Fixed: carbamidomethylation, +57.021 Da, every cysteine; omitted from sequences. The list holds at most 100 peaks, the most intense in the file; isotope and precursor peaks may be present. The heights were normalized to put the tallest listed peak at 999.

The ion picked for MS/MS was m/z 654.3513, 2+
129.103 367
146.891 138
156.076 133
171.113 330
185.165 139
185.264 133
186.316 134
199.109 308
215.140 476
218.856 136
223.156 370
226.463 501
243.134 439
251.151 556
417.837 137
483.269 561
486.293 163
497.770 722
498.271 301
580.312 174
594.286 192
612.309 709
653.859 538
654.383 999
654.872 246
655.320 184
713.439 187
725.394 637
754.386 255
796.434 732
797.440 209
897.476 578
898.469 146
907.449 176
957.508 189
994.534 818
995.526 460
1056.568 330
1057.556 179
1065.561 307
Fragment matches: y4 at 483.269; y5 +E at 612.309; y6 +I at 725.394; y7 +A at 796.434; y8 +T at 897.476; y9 +P at 994.534; y9++ at 497.770; y10 +A at 1065.561; b2 +EI at 243.134; a2 at 215.140; internal PT-CO at 171.113; internal PT at 199.109; y9++ M+1 at 498.271; y7 M+1 at 797.440
Ranked matches:
1) EIAPTAIEPNPR: 99%
Modifications: none
Mass error: -0.1 ppm
Bond coverage: 7 of 11
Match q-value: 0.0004
Order not shown by the fragments: E1-I2, P9-R12

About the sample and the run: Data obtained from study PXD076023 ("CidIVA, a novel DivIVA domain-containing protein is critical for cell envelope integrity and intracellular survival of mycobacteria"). FLAG immunoprecipitation from cell lysates; reduction with TCEP, alkylation with iodoacetamide, trypsin digestion 16 h at 37 °C, C18 cleanup; LC-MS/MS on Orbitrap, Proteome Discoverer results. Conditions of this sample: organism: Mycobacterium smegmatis; material: cell lysate immunoprecipitate; treatment: anti-FLAG pull-down; time: 12 h growth. The peptides come from proteins digested with trypsin. Setup: orbitrap, HCD.